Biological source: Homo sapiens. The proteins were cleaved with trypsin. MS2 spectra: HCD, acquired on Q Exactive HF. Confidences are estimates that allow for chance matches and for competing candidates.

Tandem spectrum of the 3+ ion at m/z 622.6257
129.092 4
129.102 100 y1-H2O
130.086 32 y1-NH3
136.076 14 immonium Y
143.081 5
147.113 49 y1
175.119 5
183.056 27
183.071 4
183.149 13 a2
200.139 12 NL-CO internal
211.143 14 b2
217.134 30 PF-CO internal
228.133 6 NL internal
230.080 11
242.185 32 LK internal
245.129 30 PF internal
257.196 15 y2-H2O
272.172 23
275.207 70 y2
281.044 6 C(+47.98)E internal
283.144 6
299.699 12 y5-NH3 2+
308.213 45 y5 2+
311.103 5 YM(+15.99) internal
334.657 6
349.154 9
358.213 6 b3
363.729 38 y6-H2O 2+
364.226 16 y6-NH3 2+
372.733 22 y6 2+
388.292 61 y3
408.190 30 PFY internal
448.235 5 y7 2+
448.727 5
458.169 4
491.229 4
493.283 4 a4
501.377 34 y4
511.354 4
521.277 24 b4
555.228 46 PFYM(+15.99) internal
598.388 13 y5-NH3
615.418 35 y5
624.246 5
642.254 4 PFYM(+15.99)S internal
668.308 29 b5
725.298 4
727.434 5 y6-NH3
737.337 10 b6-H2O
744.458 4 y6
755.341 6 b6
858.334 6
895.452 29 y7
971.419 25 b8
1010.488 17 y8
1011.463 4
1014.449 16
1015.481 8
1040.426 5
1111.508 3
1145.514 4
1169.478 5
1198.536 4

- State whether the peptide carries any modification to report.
  Reportable modification: yes; oxidation on M5 and trioxidation on C9.

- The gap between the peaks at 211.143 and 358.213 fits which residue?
  The interval measures 147.070 and matches phenylalanine (F), residue mass 147.068.

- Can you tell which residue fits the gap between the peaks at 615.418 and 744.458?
  Measured gap 129.040 versus residue mass 129.043: a match to glutamate (E).

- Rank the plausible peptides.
  IPFYM(+15.99)STDC(+47.98)ENLLKK
Match confidence: 90%

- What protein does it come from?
  Serine/threonine-protein kinase MARK1 (MARK1, Q9P0L2), residues 276 to 290; it is shared, with other genes numbering 1.

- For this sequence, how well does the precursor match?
  A theoretical m/z of 622.6268 puts the error at -1.8 ppm.